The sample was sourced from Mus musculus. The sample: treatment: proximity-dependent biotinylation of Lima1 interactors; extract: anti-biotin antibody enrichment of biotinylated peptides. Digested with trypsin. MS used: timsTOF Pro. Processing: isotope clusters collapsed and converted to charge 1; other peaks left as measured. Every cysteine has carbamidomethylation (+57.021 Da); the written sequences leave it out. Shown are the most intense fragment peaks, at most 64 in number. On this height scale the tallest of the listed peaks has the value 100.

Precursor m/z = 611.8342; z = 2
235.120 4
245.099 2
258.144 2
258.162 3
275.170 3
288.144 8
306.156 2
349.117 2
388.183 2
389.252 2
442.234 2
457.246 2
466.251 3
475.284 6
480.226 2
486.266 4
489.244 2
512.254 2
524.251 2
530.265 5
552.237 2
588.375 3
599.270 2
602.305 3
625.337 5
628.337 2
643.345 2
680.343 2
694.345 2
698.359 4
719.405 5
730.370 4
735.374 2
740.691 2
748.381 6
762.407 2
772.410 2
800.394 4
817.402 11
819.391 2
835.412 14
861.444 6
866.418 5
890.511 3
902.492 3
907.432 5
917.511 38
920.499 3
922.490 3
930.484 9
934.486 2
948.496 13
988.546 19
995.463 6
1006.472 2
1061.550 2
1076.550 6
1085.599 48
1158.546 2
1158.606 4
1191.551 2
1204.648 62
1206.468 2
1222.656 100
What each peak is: 275.170 -> y2 +QK; 475.284 -> y4 +SI; 588.375 -> y5 +L; 719.405 -> y6 +M; 917.511 -> y8 +PT; 988.546 -> y9 +A; 1085.599 -> y10 +P; 235.120 -> b2 +HP; 306.156 -> b3 +A; 748.381 -> b7; 835.412 -> b8 +S; 948.496 -> b9 +I; 1076.550 -> b10 +Q; 258.144 -> y2-NH3; 486.266 -> y9-NH3++; 288.144 -> b3-H2O; 730.370 -> b7-H2O; 817.402 -> b8-H2O; 930.484 -> b9-H2O; 530.265 -> b10-NH3++; 920.499 -> a9; 1222.656 -> precursor; 643.345 -> PTMLSI internal
Assignment: HPAPTMLSIQK
Confidence: near certain
Elemental formula: C54H91N15O15S; Calculated mass: 1221.6540 Da; Cleavages seen: 9 of 10; Protein: Transcription elongation regulator 1 (Tcerg1, Q8CGF7); Location: 591-601; Protein's organism: Mus musculus; Measured neutral mass: 1221.654 Da; Order not fixed by the main ion series: P4-T5